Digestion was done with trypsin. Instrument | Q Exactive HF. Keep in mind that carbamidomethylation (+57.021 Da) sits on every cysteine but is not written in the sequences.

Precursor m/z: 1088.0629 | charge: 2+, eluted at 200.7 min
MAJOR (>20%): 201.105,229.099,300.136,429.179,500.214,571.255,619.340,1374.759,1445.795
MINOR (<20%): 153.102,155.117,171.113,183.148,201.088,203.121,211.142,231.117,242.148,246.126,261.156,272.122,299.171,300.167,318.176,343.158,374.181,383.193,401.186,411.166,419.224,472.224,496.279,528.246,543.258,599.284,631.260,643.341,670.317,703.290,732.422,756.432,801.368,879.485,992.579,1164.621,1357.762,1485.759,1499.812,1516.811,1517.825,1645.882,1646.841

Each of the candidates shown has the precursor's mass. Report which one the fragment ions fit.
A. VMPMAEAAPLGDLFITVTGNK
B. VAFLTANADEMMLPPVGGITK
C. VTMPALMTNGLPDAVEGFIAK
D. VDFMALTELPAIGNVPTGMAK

Answer: A
How many b and y ions does each candidate match? 14 for A, 2 for B, 0 for C and 0 for D.

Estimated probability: 99%
Peak assignments: 171.11 internal LG | 183.15 internal PL-CO | 201.09 internal AE | 201.11 internal MP-CO | 203.12 a2 | 211.14 internal PL | 229.10 internal MP | 231.12 b2 | 261.16 y2 | 272.12 internal AEA | 300.14 internal PMA | 300.17 y3-H2O | 318.18 y3 | 343.16 internal AEAA | 383.19 internal PLGD | 419.22 y4 | 429.18 internal PMAE | 496.28 internal PLGDL | 500.21 internal PMAEA | 571.26 internal PMAEAA | 619.34 y6 | 643.34 internal PLGDLF | 732.42 y7 | 801.37 b8 | 879.49 y8 | 992.58 y9 | 1164.62 y11 | 1374.76 y13 | 1445.80 y14 | 1499.81 y15-NH3 | 1516.81 y15 | 1517.83 y15 13C | 1645.88 y16